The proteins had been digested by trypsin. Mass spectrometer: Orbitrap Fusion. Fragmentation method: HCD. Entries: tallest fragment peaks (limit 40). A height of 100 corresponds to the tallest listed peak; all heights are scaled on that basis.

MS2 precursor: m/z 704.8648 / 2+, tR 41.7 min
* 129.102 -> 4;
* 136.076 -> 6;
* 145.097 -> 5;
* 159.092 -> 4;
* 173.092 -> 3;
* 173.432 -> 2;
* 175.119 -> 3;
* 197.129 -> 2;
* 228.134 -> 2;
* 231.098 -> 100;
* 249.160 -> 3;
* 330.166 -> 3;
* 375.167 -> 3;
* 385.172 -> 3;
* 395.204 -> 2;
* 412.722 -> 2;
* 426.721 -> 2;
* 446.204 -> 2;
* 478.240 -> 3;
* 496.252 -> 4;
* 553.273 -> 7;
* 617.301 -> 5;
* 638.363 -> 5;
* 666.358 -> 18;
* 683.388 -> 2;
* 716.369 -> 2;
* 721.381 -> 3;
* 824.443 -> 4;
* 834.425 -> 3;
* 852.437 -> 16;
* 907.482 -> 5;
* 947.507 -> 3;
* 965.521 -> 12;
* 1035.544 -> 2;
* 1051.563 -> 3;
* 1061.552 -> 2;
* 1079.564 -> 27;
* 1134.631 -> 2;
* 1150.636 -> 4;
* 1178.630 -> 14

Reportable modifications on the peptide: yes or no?
No, none to report.

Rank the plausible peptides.
  TAVSHGLWLNVPD - 99%

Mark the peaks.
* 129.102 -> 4 none;
* 136.076 -> 6 none;
* 145.097 -> 5 a2;
* 159.092 -> 4 imm W;
* 173.092 -> 3 b2;
* 173.432 -> 2 none;
* 175.119 -> 3 none;
* 197.129 -> 2 internal VP;
* 228.134 -> 2 internal LN;
* 231.098 -> 100 y2;
* 249.160 -> 3 none;
* 330.166 -> 3 y3;
* 375.167 -> 3 none;
* 385.172 -> 3 none;
* 395.204 -> 2 internal AVSH;
* 412.722 -> 2 none;
* 426.721 -> 2 b8++;
* 446.204 -> 2 none;
* 478.240 -> 3 b5-H2O;
* 496.252 -> 4 b5;
* 553.273 -> 7 b6;
* 617.301 -> 5 none;
* 638.363 -> 5 a7;
* 666.358 -> 18 b7;
* 683.388 -> 2 none;
* 716.369 -> 2 none;
* 721.381 -> 3 none;
* 824.443 -> 4 a8;
* 834.425 -> 3 b8-H2O;
* 852.437 -> 16 b8;
* 907.482 -> 5 none;
* 947.507 -> 3 b9-H2O;
* 965.521 -> 12 b9;
* 1035.544 -> 2 none;
* 1051.563 -> 3 a10;
* 1061.552 -> 2 b10-H2O;
* 1079.564 -> 27 b10;
* 1134.631 -> 2 none;
* 1150.636 -> 4 a11;
* 1178.630 -> 14 b11

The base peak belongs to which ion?
The peak at m/z 231.098 is the ion y2, which here means the last 2 residues (PD), charge 1+.

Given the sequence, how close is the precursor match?
The theoretical m/z is 704.8646, which gives an error of +0.3 ppm.

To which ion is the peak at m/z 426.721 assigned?
m/z 426.721 represents b8++, namely the first 8 residues (TAVSHGLW), charge 2+.

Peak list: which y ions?
y2 and y3.